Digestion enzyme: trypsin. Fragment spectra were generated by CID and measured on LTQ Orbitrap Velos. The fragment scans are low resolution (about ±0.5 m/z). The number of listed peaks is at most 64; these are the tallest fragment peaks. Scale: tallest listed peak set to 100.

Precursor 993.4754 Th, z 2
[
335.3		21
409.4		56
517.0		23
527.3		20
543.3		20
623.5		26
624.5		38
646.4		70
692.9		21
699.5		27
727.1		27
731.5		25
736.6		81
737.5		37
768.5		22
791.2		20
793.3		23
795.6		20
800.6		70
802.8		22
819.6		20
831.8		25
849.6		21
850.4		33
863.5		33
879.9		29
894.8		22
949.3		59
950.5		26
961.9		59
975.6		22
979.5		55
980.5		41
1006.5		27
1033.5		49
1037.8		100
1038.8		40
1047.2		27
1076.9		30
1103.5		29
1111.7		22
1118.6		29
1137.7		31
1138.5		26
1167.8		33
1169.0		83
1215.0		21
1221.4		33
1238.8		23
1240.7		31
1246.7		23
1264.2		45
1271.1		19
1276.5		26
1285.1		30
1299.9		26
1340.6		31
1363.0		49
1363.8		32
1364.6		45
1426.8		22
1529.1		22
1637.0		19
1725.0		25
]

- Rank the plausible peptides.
  1. [+42.0106]-MTELETAMGMIIDVFSR - 99%

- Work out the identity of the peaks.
  - y3, 409.4
- y5, 623.5
- b5, 646.4
- y6, 736.6
- y6 13C, 737.5
- b7-H2O, 800.6
- y7, 849.6
- b9, 1006.5
- y9, 1037.8
- y9 13C, 1038.8
- b10, 1137.7
- b10 13C, 1138.5
- y10, 1169.0
- y12, 1340.6
- b15, 1725.0

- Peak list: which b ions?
  b5, b9, b10 and b15.

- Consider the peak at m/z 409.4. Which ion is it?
  The m/z 409.4 peak is y3, meaning the last 3 residues (FSR), charge 1+.

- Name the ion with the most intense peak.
  m/z: 1037.8 | Ion: y9 | Description: the last 9 residues (GMIIDVFSR), charge 1+